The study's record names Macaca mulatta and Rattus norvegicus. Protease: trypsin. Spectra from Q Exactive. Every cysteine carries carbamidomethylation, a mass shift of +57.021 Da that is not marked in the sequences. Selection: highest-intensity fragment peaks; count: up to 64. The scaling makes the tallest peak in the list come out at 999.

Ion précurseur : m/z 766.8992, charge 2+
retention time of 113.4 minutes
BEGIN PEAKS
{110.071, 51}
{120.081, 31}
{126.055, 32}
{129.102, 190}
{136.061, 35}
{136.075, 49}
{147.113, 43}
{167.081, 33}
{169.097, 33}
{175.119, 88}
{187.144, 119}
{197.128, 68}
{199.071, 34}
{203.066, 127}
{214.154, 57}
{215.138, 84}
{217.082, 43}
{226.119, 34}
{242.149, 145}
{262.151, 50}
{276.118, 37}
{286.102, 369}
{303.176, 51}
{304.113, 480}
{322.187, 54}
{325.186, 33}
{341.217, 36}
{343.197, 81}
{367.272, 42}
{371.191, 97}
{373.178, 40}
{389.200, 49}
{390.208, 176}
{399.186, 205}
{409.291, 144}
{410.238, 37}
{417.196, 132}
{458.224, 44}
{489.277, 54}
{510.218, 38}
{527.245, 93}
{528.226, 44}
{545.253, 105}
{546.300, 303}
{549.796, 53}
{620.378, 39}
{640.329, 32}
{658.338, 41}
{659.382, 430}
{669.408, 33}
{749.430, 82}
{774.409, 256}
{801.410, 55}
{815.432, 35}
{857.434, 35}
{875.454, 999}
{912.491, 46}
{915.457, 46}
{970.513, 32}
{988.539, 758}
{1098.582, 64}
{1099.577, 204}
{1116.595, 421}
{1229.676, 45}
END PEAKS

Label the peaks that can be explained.
175.119 (y1+ +R); 303.176 (y3+ +GA); 390.208 (y4+ +S); 489.277 (y5+ +V); 546.300 (y6+ +G); 659.382 (y7+ +L); 774.409 (y8+ +D); 875.454 (y9+ +T); 988.539 (y10+ +I); 1116.595 (y11+ +Q); 1229.676 (y12+ +L); 203.066 (b2+ +SD); 304.113 (b3+ +T); 417.196 (b4+ +L); 545.253 (b5+ +Q); 658.338 (b6+ +I); 373.178 (y4-NH3+); 1098.582 (y11-H2O+); 1099.577 (y11-NH3+); 549.796 (y11-H2O++); 286.102 (b3-H2O+); 399.186 (b4-H2O+); 527.245 (b5-H2O+); 528.226 (b5-NH3+); 640.329 (b6-H2O+); 276.118 (a3+); 389.200 (a4+); 187.144 (int(TL-CO)); 197.128 (int(TL-H2O)); 199.071 (int(DT-H2O)); 214.154 (int(LQ-CO)); 215.138 (int(TL)); 217.082 (int(DT)); 242.149 (int(LQ)); 325.186 (int(TLQ-H2O)); 343.197 (int(TLQ)); 458.224 (int(DTLQ))

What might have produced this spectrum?
SDTLQITDLGVSGAR
Reliability: 0.99
Other candidates: none in contention